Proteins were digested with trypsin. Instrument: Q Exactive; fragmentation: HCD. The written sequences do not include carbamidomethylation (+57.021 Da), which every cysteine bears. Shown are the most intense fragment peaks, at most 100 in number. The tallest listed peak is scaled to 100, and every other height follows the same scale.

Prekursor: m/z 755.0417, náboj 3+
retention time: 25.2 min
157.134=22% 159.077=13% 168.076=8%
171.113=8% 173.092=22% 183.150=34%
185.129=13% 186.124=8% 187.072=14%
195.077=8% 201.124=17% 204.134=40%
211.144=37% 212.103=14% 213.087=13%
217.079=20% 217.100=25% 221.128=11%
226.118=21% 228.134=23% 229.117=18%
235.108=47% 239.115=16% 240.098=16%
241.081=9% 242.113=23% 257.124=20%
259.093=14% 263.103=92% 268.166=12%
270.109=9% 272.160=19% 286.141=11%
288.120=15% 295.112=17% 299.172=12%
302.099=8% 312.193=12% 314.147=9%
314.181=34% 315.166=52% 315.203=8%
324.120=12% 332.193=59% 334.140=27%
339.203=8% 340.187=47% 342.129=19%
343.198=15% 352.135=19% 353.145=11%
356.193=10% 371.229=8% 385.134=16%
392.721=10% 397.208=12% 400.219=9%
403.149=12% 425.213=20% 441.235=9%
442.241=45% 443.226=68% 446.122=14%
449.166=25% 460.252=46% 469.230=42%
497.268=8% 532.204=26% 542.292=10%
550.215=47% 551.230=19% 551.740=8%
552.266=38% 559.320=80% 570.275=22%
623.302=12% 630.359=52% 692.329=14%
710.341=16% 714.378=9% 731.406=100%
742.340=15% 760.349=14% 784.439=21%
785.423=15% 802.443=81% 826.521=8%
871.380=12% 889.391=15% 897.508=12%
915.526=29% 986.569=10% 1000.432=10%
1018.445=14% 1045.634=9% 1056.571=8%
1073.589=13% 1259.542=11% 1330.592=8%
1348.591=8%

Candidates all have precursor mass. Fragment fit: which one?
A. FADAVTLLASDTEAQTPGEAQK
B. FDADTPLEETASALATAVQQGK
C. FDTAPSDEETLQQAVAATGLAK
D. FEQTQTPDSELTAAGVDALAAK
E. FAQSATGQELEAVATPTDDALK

Candidate B. Ion matches (b and y): 2 for A, 18 for B, 1 for C, 0 for D and 0 for E.

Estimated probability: 99%
Ion assignments:
y2+	204.134
y3+	332.193
y4+	460.252
y5+	559.320
y6+	630.359
y7+	731.406
y8+	802.443
y9+	915.526
y10+	986.569
y11+	1073.589
b2+	263.103
b3+	334.140
b4+	449.166
b5+	550.215
b7+	760.349
b8+	889.391
b9+	1018.445
b13+	1348.591
y2-H2O+	186.124
y3-H2O+	314.181
y3-NH3+	315.166
y4-H2O+	442.241
y4-NH3+	443.226
y5-NH3+	542.292
y7-NH3+	714.378
y8-H2O+	784.439
y8-NH3+	785.423
y8-H2O++	392.721
y9-H2O+	897.508
y11-NH3+	1056.571
b5-H2O+	532.204
b7-H2O+	742.340
b8-H2O+	871.380
b9-H2O+	1000.432
b12-H2O+	1259.542
b13-H2O+	1330.592
a2+	235.108
internal AL-CO	157.134
internal AS	159.077
internal AV	171.113
internal TA	173.092
internal PL-CO	183.150
internal AL	185.129
internal DA	187.072
internal PL	211.144
internal VQ	228.134
internal EE-H2O	241.081
internal QQ	257.124
internal EE	259.093
internal ADT-H2O	270.109
internal SAL	272.160
internal ADT	288.120
internal AVQ	299.172
internal DAD	302.099
internal TPL	312.193
internal QQG	314.147
internal PLE	340.187
internal ASAL	343.198
internal VQQ	356.193
internal TAVQ	400.219
internal DADT	403.149
internal TPLE	441.235
internal PLEE	469.230
internal PLEET	570.275